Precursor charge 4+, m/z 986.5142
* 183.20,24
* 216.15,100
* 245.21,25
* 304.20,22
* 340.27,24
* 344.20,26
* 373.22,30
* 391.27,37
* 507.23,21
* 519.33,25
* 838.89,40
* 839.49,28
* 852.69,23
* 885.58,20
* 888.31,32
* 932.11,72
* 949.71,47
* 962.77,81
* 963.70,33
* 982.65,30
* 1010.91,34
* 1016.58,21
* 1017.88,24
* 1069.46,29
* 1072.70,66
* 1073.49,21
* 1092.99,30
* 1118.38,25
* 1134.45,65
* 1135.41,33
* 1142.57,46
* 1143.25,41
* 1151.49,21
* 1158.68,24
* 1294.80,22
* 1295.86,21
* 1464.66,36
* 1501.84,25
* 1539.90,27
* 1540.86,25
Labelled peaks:
962.77  y18++
1134.45  y21++
1464.66  y27++
304.20  b3
391.27  b4
519.33  b5
1016.58  b10
1539.90  b15
838.89  b16++
1010.91  b19++
1151.49  b22++
1017.88  b29+++
373.22  b4-H2O
1072.70  y30+++ or b30+++
1540.86  b15 13C
Call: FGVSKPLESAPIIAEHPFVPPSAPTRPEVYHVSANAM
How sure: 0.90
Close rivals: none
Modified residues: none
Calculated monoisotopic mass: 3942.0138 Da
Mass error: +3.5 ppm
Explained intensity: 40%
Backbone bonds with an ion: 9 of 36
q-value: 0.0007
From protein: Titin (TTN, Q8WZ42)
Position in protein: 29748-29784
Taxon: Homo sapiens
Order taken from the database: F1-V3, P6-A10, P11-E15, P17-V19, P20-S22, A23-V29, Y30-M37

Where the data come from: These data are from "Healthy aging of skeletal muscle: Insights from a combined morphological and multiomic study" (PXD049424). Biological source: Homo sapiens. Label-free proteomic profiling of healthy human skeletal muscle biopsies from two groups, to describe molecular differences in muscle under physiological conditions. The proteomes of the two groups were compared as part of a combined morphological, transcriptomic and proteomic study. Experimental condition: material: skeletal muscle biopsy; clinical group: healthy (no neuromuscular disorder); extract: whole tissue protein lysate, tryptic digest. The digesting enzyme was trypsin. MS/MS on Orbitrap Fusion Lumos, fragmentation by HCD. Expect fragment mass errors of up to 0.5 m/z.